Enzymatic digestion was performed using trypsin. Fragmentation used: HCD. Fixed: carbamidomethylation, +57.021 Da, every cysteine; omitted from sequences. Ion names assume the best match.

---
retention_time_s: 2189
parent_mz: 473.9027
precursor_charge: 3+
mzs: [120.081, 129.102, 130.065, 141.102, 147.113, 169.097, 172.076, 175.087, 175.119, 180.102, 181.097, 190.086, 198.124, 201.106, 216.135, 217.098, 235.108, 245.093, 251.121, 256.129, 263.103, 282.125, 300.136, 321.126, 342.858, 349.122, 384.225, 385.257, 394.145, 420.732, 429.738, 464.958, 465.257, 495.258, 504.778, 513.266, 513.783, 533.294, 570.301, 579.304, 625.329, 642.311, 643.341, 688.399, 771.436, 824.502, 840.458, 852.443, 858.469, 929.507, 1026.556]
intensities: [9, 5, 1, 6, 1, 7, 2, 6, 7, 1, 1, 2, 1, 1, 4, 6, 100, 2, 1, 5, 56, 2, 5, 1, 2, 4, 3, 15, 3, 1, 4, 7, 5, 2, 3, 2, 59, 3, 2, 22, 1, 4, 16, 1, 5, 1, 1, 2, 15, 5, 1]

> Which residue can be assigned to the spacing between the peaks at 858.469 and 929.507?
Taking the difference yields 71.038, in agreement with alanine (A), residue mass 71.037.

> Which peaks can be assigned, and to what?
* 175.119 = y1 +R
* 385.257 = y3 +PI
* 643.341 = y5 +EE
* 771.436 = y6 +K
* 858.469 = y7 +S
* 429.738 = y7^2
* 929.507 = y8 +A
* 465.257 = y8^2
* 1026.556 = y9 +P
* 513.783 = y9^2
* 342.858 = y9^3
* 579.304 = y10^2 +M
* 263.103 = b2 +DF
* 394.145 = b3 +M
* 625.329 = y5-H2O
* 840.458 = y7-H2O
* 420.732 = y7-H2O^2
* 504.778 = y9-H2O^2
* 570.301 = y10-H2O^2
* 245.093 = b2-H2O
* 235.108 = a2
* 141.102 = int PA-CO
* 169.097 = int PA
* 198.124 = int SK-H2O
* 216.135 = int SK
* 256.129 = int PAS
* 300.136 = int MPA
* 384.225 = int PASK
* 513.266 = int PASKE
* 642.311 = int PASKEE
* 120.081 = F immonium

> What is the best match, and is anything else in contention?
- DFMPASKEEPIR, 99%